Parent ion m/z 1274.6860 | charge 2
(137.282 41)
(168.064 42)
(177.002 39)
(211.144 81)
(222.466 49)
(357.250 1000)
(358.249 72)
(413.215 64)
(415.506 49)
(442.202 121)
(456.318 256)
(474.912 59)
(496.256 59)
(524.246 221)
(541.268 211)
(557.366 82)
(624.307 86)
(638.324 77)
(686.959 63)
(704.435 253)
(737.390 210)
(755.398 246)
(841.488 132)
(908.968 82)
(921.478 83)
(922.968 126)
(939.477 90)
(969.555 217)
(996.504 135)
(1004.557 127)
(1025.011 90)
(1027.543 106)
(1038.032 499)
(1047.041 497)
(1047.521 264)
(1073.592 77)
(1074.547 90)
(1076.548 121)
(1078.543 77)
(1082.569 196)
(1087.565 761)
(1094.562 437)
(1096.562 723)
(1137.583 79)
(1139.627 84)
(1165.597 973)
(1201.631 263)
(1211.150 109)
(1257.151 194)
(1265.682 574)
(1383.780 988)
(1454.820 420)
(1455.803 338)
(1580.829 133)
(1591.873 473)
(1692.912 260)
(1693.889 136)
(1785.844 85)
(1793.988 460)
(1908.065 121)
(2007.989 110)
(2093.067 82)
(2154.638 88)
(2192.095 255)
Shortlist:
1) AGGQQVTLTTHAPFGLGAHFTVPLK (prob. 0.99)
Formula: C117H182N32O32
Explained intensity: 79%
Bonds covered: 14 of 24
Protein's organism: Homo sapiens
Precursor neutral mass: 2547.357 Da
Identified fragments: 357.25 = y(3), 1383.78 = y(13), 1165.60 = b(12), 1087.57 = b(22)-H2O 2+, 1096.56 = b(22) 2+, 1265.68 = p-H2O 2+, 1038.03 = b(21)-H2O 2+, 1047.04 = b(21) 2+, 1591.87 = y(15), 1793.99 = y(17), 1094.56 = b(11), 1454.82 = y(14), 1201.63 = b(24) 2+, 1692.91 = y(16), 456.32 = y(4), 2192.10 = b(22), 704.44 = y(6), 755.40 = b(8), 524.25 = b(6)-NH3, 969.56 = y(9), 541.27 = b(6), 737.39 = b(8)-H2O, 996.50 = b(20) 2+, 841.49 = y(7), 1004.56 = y(19) 2+, 922.97 = b(19) 2+, 1076.55 = b(11)-H2O, 442.20 = b(5), 939.48 = b(10)-H2O, 624.31 = b(7)-H2O, 557.37 = y(5), 2093.07 = b(21), 211.14 = int(PL), 413.22 = int(GQQV)

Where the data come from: Sample origin: Homo sapiens. Digested with trypsin. Note that fragmentation was by HCD.